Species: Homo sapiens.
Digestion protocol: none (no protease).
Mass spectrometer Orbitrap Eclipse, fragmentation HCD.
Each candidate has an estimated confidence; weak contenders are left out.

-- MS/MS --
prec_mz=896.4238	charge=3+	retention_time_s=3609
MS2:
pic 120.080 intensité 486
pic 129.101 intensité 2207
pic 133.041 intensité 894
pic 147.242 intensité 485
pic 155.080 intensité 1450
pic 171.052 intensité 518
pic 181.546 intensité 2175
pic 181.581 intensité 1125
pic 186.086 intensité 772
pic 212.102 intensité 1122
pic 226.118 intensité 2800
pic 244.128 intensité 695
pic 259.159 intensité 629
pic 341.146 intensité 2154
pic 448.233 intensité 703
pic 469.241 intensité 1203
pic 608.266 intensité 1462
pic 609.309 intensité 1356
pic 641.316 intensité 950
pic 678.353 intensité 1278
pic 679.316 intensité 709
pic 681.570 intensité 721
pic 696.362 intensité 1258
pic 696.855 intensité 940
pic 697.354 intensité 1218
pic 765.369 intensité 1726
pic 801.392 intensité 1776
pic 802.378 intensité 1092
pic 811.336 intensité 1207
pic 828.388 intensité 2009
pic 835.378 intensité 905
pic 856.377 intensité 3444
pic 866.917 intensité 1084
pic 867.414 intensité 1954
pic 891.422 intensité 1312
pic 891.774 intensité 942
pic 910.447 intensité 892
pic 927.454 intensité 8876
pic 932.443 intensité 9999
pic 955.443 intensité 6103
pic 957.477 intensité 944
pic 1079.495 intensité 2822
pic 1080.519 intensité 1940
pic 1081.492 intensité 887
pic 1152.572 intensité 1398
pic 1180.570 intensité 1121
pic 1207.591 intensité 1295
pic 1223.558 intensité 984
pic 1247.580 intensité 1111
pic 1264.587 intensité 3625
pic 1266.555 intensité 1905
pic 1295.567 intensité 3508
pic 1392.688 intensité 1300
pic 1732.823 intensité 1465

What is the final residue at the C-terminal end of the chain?
Cysteine, written C.

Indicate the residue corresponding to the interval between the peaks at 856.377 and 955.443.
A difference of 99.066 is observed; it matches valine (V), residue mass 99.068.

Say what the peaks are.
y3 +RLC[+57.0215] (448.233), y4 +C[+57.0215] (608.266), y6 +NL (835.378), y7 +P (932.443), y8 +F (1079.495), y9 +Q (1207.591), y10 +G (1264.587), y11 +K (1392.688), y11++ (696.855), y15 (1732.823), y15++ (866.917), b5 (609.309), b7 +SC[+57.0215] (856.377), b8 +V (955.443), b11 +PGA (1180.570), b12 +D (1295.567), y10-NH3 (1247.580), b6-NH3 (679.316), a8 (927.454), int PG (155.080), int GQ (186.086), int PN (212.102), int PGA (226.118), int DK (244.128), int PGAD (341.146), int PGADK (469.241), int PNLC[+57.0215]R (641.316), imm(F) (120.080), imm(C(cam)) (133.041), y11++ isotope (697.354), y15++ isotope (867.414)

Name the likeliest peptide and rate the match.
RFFSASC[+57.0215]VPGADKGQFPNLC[+57.0215]RLC[+57.0215]
Assignment confidence: high

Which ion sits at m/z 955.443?
Assignment for m/z 955.443: b8, i.e. the first 8 residues (RFFSASCV), charge 1+.